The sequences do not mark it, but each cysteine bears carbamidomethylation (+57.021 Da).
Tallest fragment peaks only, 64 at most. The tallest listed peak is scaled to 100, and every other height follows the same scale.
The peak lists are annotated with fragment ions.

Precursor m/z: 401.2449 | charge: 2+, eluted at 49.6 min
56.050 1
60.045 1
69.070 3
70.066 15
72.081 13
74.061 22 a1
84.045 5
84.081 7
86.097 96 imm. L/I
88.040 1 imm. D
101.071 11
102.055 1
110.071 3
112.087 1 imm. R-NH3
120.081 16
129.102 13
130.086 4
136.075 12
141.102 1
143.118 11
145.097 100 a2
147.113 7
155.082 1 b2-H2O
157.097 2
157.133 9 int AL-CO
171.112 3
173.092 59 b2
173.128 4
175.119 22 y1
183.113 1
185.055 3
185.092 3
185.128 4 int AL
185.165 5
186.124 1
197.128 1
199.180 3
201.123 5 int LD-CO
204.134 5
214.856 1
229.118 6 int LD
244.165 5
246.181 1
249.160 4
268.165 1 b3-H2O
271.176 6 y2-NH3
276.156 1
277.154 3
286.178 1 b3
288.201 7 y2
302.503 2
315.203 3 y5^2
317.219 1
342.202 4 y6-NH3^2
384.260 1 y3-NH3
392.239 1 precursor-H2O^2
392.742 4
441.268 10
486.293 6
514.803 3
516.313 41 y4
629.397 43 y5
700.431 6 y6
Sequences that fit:
1. TALDIIR (confidence 99%)
Error: -0.4 ppm; Share of listed intensity explained: 69%; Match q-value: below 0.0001; From protein: Cysteine--tRNA ligase, cytoplasmic (100117013, A0A7M7G7S0); Species: Nasonia vitripennis

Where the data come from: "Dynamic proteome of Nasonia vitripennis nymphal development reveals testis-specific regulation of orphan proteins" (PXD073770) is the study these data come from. The sample was obtained from Nasonia vitripennis. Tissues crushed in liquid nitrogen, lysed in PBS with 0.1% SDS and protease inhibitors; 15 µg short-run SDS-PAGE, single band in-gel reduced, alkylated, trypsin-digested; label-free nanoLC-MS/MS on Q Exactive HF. Digested with trypsin. The measurements were made on Q Exactive HF.